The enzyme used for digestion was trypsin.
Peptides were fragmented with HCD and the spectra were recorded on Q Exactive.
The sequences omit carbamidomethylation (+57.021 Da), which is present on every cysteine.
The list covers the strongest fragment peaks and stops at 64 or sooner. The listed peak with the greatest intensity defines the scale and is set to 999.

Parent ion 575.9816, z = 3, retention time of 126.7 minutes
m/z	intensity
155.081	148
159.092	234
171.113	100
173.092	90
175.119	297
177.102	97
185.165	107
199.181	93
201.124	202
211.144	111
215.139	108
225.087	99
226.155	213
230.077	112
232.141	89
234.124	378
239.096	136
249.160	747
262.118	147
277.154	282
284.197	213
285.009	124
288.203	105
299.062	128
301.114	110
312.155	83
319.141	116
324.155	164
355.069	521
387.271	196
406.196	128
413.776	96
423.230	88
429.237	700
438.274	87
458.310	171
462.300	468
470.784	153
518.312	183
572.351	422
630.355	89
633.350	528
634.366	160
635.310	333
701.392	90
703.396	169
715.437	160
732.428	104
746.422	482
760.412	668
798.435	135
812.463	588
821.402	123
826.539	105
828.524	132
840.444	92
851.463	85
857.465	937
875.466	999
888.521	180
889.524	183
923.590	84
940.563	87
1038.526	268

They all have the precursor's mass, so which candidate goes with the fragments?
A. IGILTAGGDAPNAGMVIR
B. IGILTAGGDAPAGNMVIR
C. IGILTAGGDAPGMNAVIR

Best fit: C

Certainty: almost certain, 99%
Identified fragments:
y8: 857.465
y8²⁺: 429.237
y7: 760.412
y5: 572.351
y1: 175.119
b3: 284.197
y3: 387.271
y4: 458.310
y6: 703.396
b9: 798.435
int. GGD: 230.077
int. AGGD: 301.114
y2: 288.203
b2: 171.113
y8-NH3: 840.444
b10-H2O: 851.463